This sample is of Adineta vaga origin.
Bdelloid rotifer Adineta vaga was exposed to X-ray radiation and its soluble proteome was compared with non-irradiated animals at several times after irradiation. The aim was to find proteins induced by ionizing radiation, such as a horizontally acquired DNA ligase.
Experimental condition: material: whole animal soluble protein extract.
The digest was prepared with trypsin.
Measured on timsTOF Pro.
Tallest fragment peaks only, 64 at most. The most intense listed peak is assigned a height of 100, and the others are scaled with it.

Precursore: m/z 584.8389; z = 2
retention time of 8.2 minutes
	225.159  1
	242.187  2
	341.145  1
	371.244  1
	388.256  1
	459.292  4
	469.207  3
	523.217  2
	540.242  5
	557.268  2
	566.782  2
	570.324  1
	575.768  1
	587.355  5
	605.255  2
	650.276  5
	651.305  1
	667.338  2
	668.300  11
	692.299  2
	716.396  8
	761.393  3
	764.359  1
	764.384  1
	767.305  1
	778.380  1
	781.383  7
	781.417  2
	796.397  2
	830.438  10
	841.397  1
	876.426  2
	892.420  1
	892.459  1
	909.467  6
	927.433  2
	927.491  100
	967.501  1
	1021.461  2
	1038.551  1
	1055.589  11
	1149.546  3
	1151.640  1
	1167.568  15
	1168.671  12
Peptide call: LKPNEQAQIK
Estimated confidence: confident
Not ruled out: none close
Calculated mass: 1167.6612 Da | Mass error: +1.8 ppm | Bond coverage: 7 of 9 | Precursor neutral mass: 1167.663 Da
Peak labels:
927.49 y8
1168.67 prec
668.30 int PNEQAQ
1055.59 y9
830.44 y7
716.40 y6
587.36 y5
540.24 int PNEQA
459.29 y4
469.21 int PNEQ
242.19 b2
781.42 b7
341.15 int PNE
225.16 b2-NH3
570.32 y5-NH3
388.26 y3
1038.55 y9-NH3
892.46 b8-NH3